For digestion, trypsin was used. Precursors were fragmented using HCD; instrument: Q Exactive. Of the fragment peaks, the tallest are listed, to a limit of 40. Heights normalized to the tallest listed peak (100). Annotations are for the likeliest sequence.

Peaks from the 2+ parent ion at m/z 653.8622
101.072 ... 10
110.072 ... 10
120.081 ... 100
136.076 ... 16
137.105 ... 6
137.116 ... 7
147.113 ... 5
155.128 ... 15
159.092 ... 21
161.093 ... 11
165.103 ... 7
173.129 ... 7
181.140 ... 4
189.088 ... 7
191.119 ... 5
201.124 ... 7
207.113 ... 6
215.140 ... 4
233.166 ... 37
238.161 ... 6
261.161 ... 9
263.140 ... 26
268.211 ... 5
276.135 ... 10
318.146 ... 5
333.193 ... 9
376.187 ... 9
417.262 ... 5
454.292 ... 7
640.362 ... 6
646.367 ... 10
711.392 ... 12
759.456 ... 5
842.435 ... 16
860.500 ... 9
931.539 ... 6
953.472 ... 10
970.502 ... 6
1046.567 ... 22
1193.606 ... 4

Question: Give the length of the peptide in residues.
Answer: Residues: 11.

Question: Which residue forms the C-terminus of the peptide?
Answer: Lysine, K.

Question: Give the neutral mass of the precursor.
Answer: Result 1305.710 Da; calc: (m/z − 1.00728) × 2.

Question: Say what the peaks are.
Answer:
m/z 155.13: y1 +K(+8.01)
m/z 417.26: y3 +YV
m/z 646.37: y5 +TQ
m/z 759.46: y6 +L
m/z 860.50: y7 +T
m/z 931.54: y8 +A
m/z 1046.57: y9 +D
m/z 261.16: b2 +LF
m/z 376.19: b3 +D
m/z 137.12: y1-H2O
m/z 233.17: a2
m/z 215.14: int TL
m/z 263.14: int YV
m/z 101.07: imm. Q
m/z 120.08: imm. F
m/z 136.08: imm. Y

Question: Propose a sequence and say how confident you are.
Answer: LFDATLTQYVK(+8.01) (confidence 0.99)

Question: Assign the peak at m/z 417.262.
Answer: The peak at m/z 417.262 comes from y3, that is, the last 3 residues (YVK), charge 1+.

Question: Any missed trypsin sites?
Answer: None present.